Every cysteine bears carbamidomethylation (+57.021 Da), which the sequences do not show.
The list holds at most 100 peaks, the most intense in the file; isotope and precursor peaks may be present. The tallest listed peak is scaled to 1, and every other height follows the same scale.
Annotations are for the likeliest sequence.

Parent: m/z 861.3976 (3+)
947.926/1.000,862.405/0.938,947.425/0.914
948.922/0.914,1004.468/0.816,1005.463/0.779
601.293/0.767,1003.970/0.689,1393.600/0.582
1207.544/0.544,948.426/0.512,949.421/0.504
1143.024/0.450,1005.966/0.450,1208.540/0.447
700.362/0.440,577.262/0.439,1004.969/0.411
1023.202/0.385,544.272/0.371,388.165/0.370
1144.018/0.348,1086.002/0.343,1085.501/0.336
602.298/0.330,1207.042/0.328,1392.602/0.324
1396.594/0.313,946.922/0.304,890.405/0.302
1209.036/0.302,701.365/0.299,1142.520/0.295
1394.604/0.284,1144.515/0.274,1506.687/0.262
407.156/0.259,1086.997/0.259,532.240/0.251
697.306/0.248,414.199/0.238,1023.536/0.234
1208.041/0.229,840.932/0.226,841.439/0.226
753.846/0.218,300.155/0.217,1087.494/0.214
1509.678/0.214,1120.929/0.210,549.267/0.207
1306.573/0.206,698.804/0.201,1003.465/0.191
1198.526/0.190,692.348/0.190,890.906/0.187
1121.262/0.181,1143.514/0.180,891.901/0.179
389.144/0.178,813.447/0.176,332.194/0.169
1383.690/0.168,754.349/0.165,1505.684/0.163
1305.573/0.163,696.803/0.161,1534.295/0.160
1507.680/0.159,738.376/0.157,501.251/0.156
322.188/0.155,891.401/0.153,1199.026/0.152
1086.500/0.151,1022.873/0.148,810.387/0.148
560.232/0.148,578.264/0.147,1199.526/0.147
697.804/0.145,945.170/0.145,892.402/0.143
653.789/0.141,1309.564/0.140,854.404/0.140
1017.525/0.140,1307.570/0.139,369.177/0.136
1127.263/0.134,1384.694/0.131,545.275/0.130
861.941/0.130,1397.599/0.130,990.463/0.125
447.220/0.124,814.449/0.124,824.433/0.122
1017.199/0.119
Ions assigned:
- y2 +FR, 322.188
- y5 +MWV, 738.376
- y7 +HD, 990.463
- y10 +GEE, 1305.573
- y11 +S, 1392.602
- y11^2, 696.803
- y12 +L, 1505.684
- y15^2 +NCL, 946.922
- y16^2 +I, 1003.465
- b3 +AVE, 300.155
- b4 +N, 414.199
- b5 +Y, 577.262
- b5-NH3, 560.232
- a5, 549.267
- b5 13C, 578.264
- y11^2 13C, 697.306
- y11^2 13C2, 697.804
- y10 13C, 1306.573
- y10 13C2, 1307.570
- y12 13C, 1506.687
- y12 13C2, 1507.680
Likeliest peptide: AVENYINCLLSGEEHDMWVFR
Probability: 0.99
Mass error: -0.8 ppm; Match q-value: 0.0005; Species: Homo sapiens; Observed mass: 2581.171 Da; Stretches of unproven order: A1-E3, N7-L9, G12-E14, H15-D16, M17-V19, F20-R21

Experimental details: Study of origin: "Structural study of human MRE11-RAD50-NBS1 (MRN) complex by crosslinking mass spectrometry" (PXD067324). The sample was sourced from Homo sapiens. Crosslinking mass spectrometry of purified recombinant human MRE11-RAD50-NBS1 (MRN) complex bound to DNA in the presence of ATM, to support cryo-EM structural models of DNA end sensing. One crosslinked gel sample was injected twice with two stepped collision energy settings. Conditions of this sample: material: purified recombinant MRN complex with ATM and DNA; strain: Expi293F (expression host); treatment: BS3 crosslinking with 80 bp dsDNA, ATP and ATM; extract: in-gel trypsin digest. The enzyme used for digestion was trypsin. The instrument in this experiment was Orbitrap Exploris 480. Where isotope peaks gave a fragment's charge, it was converted to its singly charged m/z.